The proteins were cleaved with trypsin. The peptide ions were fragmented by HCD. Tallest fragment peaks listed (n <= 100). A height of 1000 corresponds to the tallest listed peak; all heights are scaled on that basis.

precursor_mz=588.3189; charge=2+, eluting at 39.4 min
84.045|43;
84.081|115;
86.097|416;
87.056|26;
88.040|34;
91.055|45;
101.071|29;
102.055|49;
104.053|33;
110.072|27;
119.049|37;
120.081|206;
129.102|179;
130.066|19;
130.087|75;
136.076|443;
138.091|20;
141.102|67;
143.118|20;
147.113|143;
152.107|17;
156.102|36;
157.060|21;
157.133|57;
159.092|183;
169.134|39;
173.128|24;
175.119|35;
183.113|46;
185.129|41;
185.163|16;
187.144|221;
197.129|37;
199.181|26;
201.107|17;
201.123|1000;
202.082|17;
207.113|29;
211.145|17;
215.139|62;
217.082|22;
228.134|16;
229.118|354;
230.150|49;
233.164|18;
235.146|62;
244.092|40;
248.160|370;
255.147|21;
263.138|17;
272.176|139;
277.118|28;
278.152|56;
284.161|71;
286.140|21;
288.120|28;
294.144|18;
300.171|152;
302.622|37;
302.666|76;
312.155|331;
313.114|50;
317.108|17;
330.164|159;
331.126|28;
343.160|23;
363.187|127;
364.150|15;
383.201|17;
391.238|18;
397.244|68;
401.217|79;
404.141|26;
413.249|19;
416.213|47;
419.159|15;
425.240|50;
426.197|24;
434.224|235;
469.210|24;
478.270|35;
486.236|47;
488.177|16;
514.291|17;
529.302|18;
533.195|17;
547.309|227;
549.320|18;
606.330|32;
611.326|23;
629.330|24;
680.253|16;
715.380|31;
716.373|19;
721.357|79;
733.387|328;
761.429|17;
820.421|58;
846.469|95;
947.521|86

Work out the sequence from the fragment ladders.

The precursor, m/z 588.3189 with charge state 2+, has neutral mass 1174.623 Da.

y series, read from the C-terminus, starting from water plus a proton (19.018):
y1 147.113: +128.095 = K
y2 248.160: +101.047 = T
y3 363.187: +115.027 = D
y4 434.224: +71.037 = A
y5 547.309: +113.085 = L/I
y6 733.387: +186.078 = W
y7 846.469: +113.082 = L/I
y8 947.521: +101.052 = T
Step from the final y ion to the whole peptide (MH+): 228.11 = a gap, perhaps D + L/I, or E + V, or M + P

From a start of one proton (1.007), the b ions read from the N-terminal end:
b2 229.118: +228.111 = a gap, perhaps D + L/I, or E + V, or M + P
b3 330.164: +101.046 = T
b5 629.330: +299.166 = a gap, perhaps L/I + W

These singly charged ions give only part of the sequence: <gap 228.111>TLWLADTK. Any L could be I.

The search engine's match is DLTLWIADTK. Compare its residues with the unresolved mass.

Gap 228.111 -> DL (228.111)
Calculated mass 1174.623 Da; observed 1174.623 Da.

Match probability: 99%
Fragment matches: 84.081: immonium K-NH3; 86.097: immonium L/I; 88.040: a1; 129.102: y1-H2O; 130.087: y1-NH3; 147.113: y1; 157.133: IA-CO internal; 159.092: immonium W; 185.129: IA internal; 187.144: LT-CO internal; 197.129: LT-H2O internal; 201.123: a2; 215.139: LT internal; 217.082: DT internal; 229.118: b2; 230.150: y2-H2O; 248.160: y2; 272.176: LW-CO internal; 288.120: ADT internal; 300.171: LW internal; 312.155: b3-H2O; 330.164: b3; 363.187: y3; 401.217: TLW internal; 416.213: y4-H2O; 425.240: b4-H2O; 434.224: y4; 486.236: WIAD internal; 529.302: y5-H2O; 547.309: y5; 629.330: b5; 715.380: y6-H2O; 733.387: y6; 846.469: y7; 947.521: y8
Probably co-isolated: SDNSFEVYVDQSLMK [z=3] - 278.152: y2; 317.108: b3; 391.238: y3; 404.141: b4; 478.270: y4; 606.330: y5; 680.253: b6; 721.357: y6; 820.421: y7